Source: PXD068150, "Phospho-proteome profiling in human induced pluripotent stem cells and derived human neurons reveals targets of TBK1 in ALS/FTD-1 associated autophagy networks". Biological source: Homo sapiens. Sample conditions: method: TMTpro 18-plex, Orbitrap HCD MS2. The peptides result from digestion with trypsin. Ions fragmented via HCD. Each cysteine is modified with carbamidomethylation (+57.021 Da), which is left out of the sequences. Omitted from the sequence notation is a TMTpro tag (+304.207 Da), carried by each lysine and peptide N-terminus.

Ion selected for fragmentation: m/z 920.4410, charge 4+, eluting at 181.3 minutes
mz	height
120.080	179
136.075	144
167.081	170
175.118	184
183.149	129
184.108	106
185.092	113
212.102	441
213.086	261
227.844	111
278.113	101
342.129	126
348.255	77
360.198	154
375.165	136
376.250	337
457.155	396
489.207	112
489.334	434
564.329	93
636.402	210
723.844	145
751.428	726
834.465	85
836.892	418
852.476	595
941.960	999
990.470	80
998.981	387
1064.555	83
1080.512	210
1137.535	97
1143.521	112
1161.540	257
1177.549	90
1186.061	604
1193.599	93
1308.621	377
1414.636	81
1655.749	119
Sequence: AIFDTPDEDPNYNPLPEERPGGFAWGEGQR
Certainty: 0.99
Chemical formula: C158[13C]7H237N41[15N]2O53
Intensity explained: 94%
Backbone bonds with an ion: 17 of 29
Source protein: Derlin-2 (DERL2, Q9GZP9)
Neutral mass: 3677.735 Da
Order not shown by the fragments: P6-D7, P14-L15, P16-E17, E18-R19, P20-E27, G28-Q29
Interpreted peaks: y17++ at 941.960 | b4 at 751.428 | y21++ at 1186.061 | b5 at 852.476 | internal PN at 212.102 | b2 at 489.334 | y15++ at 836.892 | internal PDED at 457.155 | y18++ at 998.981 | b9 at 1308.621 | b1 at 376.250 | internal PD at 213.086 | y11 at 1161.540 | b3 at 636.402 | y19++ at 1080.512 | y1 at 175.118 | F immonium at 120.080 | y3 at 360.198 | y13++ at 723.844 | Y immonium at 136.075 | internal PNY at 375.165 | internal PDE at 342.129 | y15-NH3 at 1655.749 | internal PD-CO at 185.092 | y11-H2O at 1143.521 | internal PNYN at 489.207 | internal PN-CO at 184.108 | internal NY at 278.113 | y20++ at 1137.535 | b8 at 1193.599 | y21-NH3++ at 1177.549 | b5-H2O at 834.465 | b7 at 1064.555 | y18-NH3++ at 990.470 | a1 at 348.255